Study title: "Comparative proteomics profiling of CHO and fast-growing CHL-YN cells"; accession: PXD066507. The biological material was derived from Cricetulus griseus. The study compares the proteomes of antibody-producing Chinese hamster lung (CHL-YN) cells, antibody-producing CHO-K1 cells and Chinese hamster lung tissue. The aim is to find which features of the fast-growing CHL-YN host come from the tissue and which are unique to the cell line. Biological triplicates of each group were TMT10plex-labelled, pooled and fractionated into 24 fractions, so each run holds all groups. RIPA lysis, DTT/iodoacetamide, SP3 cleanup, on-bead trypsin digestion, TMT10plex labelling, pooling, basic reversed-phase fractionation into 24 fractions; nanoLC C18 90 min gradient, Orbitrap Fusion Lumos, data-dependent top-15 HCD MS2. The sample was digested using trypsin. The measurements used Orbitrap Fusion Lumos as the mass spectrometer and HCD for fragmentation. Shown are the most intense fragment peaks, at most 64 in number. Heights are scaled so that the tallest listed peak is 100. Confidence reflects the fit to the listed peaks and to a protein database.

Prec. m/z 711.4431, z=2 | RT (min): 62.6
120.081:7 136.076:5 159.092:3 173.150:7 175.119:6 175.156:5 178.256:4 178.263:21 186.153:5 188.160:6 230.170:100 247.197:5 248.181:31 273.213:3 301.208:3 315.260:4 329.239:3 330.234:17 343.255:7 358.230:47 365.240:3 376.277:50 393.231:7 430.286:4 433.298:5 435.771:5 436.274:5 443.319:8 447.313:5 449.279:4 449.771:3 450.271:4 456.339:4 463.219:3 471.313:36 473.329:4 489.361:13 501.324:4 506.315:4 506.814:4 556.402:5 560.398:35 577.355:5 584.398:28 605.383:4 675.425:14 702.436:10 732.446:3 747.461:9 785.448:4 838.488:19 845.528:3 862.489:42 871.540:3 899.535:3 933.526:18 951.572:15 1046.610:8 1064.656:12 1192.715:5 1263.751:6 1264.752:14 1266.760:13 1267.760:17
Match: (+229.16)-YIAIGELGK(+229.16)
Certainty: 90%
Monoisotopic mass: 1420.8695 Da | Mass error: +1.5 ppm | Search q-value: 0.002 | Observed mass: 1420.872 Da | Order taken from the database: E6-L7
Explained peaks: 376.277 y1 | 433.298 y2 | 675.425 y4 | 732.446 y5 | 845.528 y6 | 393.231 b1 | 506.315 b2 | 577.355 b3 | 747.461 b5 | 1046.610 b8 | 899.535 y7-NH3 | 450.271 y7-NH3++ | 506.814 y8-NH3++ | 365.240 a1 | 702.436 prec-H2O++ | 136.076 immonium Y | 230.170 tag ion